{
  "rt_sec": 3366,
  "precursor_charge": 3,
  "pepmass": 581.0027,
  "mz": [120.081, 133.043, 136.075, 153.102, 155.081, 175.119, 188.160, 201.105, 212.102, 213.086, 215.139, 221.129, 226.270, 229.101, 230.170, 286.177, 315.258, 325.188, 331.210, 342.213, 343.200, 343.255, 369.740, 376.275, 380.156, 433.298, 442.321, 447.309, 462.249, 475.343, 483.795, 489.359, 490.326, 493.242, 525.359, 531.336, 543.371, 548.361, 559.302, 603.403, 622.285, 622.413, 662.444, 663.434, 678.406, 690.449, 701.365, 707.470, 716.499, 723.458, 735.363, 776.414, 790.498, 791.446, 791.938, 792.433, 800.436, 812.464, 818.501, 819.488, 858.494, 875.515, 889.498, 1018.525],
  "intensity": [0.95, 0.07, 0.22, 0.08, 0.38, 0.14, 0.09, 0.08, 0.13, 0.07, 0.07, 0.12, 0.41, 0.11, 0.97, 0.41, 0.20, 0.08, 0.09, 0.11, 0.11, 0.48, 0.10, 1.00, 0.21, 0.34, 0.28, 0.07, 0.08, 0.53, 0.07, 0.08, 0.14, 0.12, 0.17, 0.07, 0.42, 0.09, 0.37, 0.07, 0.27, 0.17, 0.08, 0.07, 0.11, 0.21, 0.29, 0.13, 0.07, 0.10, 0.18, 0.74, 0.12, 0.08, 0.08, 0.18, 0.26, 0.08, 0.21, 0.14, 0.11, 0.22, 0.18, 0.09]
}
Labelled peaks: y1 (376.275); tag ion (230.170); immonium F (120.081); b5 (776.414); y2 (475.343); b1 (343.255); a1 (315.258); b6 (889.498); y3 (622.413); b2 (490.326); y4 (723.458)
Peptide matches:
1. (+229.16)-LFNGDLETFVK(+229.16): firm
Molecular formula: C76[13C]8H131N15[15N]2O22 | Precursor mass error: -0.1 ppm | Matched intensity: 40% | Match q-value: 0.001 | Protein: SLIT-ROBO Rho GTPase-activating protein 1 (SRGAP1, Q7Z6B7) | Protein positions: 503-513 | Organism: Homo sapiens | Measured neutral mass: 1739.986 Da | Order not fixed by the main ion series: N3-D5

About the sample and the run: Organism: Homo sapiens. Proteolysis was carried out with trypsin. Acquisition details: instrument Orbitrap Fusion, fragmentation HCD.